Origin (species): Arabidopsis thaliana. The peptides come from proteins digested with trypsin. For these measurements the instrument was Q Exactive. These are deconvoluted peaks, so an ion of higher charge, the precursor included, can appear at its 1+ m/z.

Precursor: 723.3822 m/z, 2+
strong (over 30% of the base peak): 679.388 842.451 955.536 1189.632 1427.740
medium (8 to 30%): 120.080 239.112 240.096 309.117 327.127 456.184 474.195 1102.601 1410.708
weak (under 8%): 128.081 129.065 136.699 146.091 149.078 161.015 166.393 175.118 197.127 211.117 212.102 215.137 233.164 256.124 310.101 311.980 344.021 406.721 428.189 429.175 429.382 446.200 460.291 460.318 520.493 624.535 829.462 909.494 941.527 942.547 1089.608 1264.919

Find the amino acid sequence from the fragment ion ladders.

The neutral mass is 1444.750 Da for the 2+ precursor at m/z 723.3822.

y series, read from the C-terminus, beginning at water plus a proton (19.018):
y1 175.118: +156.100 = R
y? 679.388: +504.270 = unidentified residues
y? 842.451: +163.063 = Y
y? 955.536: +113.085 = L/I
y? 1102.601: +147.065 = F
y? 1189.632: +87.031 = S
Delta (MH+ - last y): 256.13 = possibly Q + Q

These singly charged ions give only part of the sequence: (256.13 Da)SFLY(504.270 Da)R. Leu and Ile weigh the same, so both are written L.

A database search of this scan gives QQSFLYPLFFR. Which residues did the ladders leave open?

256.13 = QQ (calculated 256.117)
504.270 = PLFF (calculated 504.274)
Total: 1444.750 Da calculated, 1444.750 Da from the precursor.

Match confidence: secure, 99%
Annotation:
- imm. F, 120.080
- y1, 175.118
- b2-H2O, 239.112
- b2-NH3, 240.096
- b3-NH3, 327.127
- b4-NH3, 474.195
- y5, 679.388
- y6, 842.451
- y7, 955.536
- y8, 1102.601
- y9, 1189.632